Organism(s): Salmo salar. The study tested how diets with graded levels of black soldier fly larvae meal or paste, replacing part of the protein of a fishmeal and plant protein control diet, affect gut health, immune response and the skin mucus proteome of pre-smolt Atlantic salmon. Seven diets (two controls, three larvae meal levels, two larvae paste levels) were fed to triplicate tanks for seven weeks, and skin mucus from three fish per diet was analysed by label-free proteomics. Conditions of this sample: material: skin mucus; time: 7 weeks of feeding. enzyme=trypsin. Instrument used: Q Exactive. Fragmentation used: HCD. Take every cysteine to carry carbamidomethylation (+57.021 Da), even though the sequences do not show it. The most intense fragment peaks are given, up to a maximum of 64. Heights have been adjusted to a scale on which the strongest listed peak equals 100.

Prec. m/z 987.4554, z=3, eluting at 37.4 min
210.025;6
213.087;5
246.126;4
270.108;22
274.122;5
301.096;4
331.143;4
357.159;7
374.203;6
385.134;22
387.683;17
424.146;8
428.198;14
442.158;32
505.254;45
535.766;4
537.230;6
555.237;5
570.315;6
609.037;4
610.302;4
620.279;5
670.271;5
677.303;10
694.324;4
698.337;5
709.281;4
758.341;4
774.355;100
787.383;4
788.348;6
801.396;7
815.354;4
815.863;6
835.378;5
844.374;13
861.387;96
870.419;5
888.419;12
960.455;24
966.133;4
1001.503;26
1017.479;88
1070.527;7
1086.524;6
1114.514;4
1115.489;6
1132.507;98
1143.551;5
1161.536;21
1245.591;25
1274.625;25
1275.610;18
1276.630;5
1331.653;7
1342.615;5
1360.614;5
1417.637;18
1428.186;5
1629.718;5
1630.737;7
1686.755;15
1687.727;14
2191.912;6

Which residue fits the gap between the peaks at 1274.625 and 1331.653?
The difference is 57.028, which corresponds to glycine (G), residue mass 57.021.

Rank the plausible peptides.
TSGKPVCASLCIGPDGDLN(+0.98)GVSPGDCAVR
Confidence: 0.99
Could also be: none

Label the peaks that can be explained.
y7 = 774.355 | y11 = 1132.507 | y8 = 861.387 | y10 = 1017.479 | y4 = 505.254 | b10 = 1001.503 | y12 = 1245.591 | b12 = 1274.625 | y9 = 960.455 | int PDGD = 385.134 | int GPD = 270.108 | b11 = 1161.536 | y14 = 1417.637 | y7²⁺ = 387.683 | y17 = 1686.755 | int PVCA = 428.198 | y8-NH3 = 844.374 | b9 = 888.419 | y6 = 677.303 | b13 = 1331.653 | b8 = 801.396 | int PVC = 357.159 | y11-NH3 = 1115.489 | y16²⁺ 13C = 815.863 | b6 = 570.315 | b4 = 374.203 | y16 = 1629.718 | y13 = 1360.614 | y13-H2O = 1342.615 | y5 = 620.279 | int LC = 274.122 | b9-H2O = 870.419 | int PD = 213.087 | y16²⁺ = 815.354 | int VCA = 331.143 | int LC-CO = 246.126

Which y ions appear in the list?
y4, y5, y6, y7, y8, y9, y10, y11, y12, y13, y14, y16 and y17.